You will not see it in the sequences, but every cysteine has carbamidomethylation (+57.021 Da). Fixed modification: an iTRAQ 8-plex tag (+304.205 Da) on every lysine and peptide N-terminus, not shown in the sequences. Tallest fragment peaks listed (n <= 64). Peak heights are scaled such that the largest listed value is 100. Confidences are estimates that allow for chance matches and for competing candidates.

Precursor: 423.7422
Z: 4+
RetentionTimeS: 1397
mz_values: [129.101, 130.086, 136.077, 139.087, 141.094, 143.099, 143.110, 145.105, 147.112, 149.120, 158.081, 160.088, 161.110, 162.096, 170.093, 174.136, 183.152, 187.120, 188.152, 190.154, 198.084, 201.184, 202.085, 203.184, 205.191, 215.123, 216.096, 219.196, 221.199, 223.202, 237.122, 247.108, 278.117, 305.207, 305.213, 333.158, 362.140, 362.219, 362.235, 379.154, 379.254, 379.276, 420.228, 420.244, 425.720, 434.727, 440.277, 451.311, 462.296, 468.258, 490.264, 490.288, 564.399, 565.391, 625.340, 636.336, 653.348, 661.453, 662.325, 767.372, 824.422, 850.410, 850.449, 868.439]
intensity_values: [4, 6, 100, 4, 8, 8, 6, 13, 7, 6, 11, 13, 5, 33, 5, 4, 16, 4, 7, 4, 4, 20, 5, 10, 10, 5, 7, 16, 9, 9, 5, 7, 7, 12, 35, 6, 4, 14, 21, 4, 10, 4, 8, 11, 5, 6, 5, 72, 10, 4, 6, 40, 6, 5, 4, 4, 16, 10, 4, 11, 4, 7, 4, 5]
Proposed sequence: GQYNTYPIK
Certainty: firm, 99%
Precursor error: -6.3 ppm
Intensity explained: 40%
Cleavages seen: 7 of 8
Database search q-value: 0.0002
Species: Felis catus
Measured neutral mass: 1690.940 Da
Order taken from the database: N4-T5
What each peak is:
Y immonium 136.077
whole tag 305.207
b1 362.235
y1 451.311
a2 462.296
b2 490.288
y2 564.399
b3-NH3 636.336
b3 653.348
y3 661.453
b5 868.439

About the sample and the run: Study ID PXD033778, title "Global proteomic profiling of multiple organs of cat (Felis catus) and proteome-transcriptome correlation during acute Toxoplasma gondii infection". Taxon: Felis catus. Sample details: time: 7 days post-infection. Protease: trypsin. Spectra from TripleTOF 5600.